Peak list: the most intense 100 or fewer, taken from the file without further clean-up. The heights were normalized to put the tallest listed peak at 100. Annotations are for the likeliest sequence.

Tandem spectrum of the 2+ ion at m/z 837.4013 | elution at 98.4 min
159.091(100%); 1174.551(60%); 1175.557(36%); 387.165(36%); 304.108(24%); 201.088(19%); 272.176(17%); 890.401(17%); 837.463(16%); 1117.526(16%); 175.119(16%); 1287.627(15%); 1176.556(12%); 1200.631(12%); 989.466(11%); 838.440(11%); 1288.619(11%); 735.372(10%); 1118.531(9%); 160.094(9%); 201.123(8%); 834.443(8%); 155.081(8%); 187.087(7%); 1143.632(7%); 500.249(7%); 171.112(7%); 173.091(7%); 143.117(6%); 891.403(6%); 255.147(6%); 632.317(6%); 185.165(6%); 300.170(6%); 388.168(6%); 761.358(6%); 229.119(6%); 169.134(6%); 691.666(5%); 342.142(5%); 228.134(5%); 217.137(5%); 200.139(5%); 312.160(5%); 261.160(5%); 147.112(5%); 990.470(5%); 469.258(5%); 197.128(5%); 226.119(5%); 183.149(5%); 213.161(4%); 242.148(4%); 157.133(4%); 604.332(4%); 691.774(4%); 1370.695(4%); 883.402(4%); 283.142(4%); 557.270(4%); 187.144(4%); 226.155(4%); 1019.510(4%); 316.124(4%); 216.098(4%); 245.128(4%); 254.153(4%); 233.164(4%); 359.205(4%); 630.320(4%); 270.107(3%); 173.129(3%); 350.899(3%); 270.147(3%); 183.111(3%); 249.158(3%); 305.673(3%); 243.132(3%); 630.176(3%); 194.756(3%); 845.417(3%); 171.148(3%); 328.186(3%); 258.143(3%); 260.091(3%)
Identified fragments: 175.119 is y1, 469.258 is y3, 632.317 is y4, 761.358 is y5, 890.401 is y6, 989.466 is y7, 1117.526 is y9, 1174.551 is y10, 1287.627 is y11, 201.088 is b2, 387.165 is b3, 500.249 is b4, 557.270 is b5, 173.091 is a2, 143.117 is internal LG-CO, 171.112 is internal LG, 201.123 is internal VE-CO, 228.134 is internal LGG, 229.119 is internal VE, 272.176 is internal WL-CO, 300.170 is internal WL, 159.091 is imm W, 160.094 is imm W 13C, 388.168 is b3 13C, 891.403 is y6 13C, 990.470 is y7 13C, 1118.531 is y9 13C, 1175.557 is y10 13C, 1176.556 is y10 13C2
Possible sequences:
- AEWLGGAVEEYFFR 99%
Modified residues: none
Theoretical neutral mass: 1672.7886 Da
Explained intensity: 61%
From protein: Pre-rRNA-processing protein TSR2 homolog (TSR2, Q3T090)
Protein positions: 43-56
Taxon: Bos taurus
Neutral mass: 1672.788 Da

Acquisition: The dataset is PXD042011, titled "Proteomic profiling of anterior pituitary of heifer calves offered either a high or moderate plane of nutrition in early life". Biological source: Bos taurus. The sample: material: anterior pituitary; time: 21 weeks of age. Proteins were cut into peptides with trypsin. Recorded with HCD fragmentation (instrument: Q Exactive HF).